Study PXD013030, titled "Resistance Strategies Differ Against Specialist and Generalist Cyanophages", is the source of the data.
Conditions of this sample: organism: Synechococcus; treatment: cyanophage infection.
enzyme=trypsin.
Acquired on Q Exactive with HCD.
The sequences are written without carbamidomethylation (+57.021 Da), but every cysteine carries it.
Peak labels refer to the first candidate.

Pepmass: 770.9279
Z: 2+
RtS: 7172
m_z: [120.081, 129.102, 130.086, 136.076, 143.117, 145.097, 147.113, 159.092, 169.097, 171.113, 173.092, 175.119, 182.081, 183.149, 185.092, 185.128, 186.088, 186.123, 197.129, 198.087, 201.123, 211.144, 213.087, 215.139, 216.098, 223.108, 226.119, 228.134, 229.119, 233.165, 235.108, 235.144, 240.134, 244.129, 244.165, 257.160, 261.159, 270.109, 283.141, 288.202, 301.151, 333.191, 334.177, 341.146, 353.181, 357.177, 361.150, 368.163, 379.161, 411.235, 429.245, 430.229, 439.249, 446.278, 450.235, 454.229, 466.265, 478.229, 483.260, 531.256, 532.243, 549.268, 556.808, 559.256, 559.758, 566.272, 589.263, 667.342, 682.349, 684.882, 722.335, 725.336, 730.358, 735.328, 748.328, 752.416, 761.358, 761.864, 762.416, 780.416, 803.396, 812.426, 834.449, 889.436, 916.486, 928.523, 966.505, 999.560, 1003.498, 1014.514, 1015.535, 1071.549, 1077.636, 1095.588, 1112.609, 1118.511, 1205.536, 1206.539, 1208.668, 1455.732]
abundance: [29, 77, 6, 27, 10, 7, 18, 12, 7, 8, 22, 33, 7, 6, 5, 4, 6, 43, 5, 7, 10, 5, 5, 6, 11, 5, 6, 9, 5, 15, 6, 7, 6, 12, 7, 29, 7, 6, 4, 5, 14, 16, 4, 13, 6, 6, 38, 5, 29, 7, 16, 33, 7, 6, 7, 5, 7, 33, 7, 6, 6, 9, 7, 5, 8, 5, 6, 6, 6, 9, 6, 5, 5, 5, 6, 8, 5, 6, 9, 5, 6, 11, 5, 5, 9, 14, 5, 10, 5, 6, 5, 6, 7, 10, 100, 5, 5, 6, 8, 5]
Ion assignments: 147.113: y1, 333.191: y2, 446.278: y3, 803.396: y6, 916.486: y7, 1112.609: y9, 556.808: y9^2, 684.882: y12^2, 173.092: b2, 244.129: b3, 301.151: b4, 429.245: b5, 1095.588: b11, 1208.668: b12, 129.102: y1-18, 130.086: y1-17, 450.235: y7-17^2, 226.119: b3-18, 283.141: b4-18, 411.235: b5-18, 145.097: a2, 762.416: precursor-17^2, 257.160: internal AGK, 357.177: internal QDL, 667.342: internal PVLNQD, 159.092: immonium W
Match: TAAGKPVLNQDLWK [99%]
Mods: none; Calculated mass: 1539.8409 Da; Matched intensity: 38%; Backbone bonds with an ion: 9 of 13; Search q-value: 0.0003; Precursor neutral mass: 1539.841 Da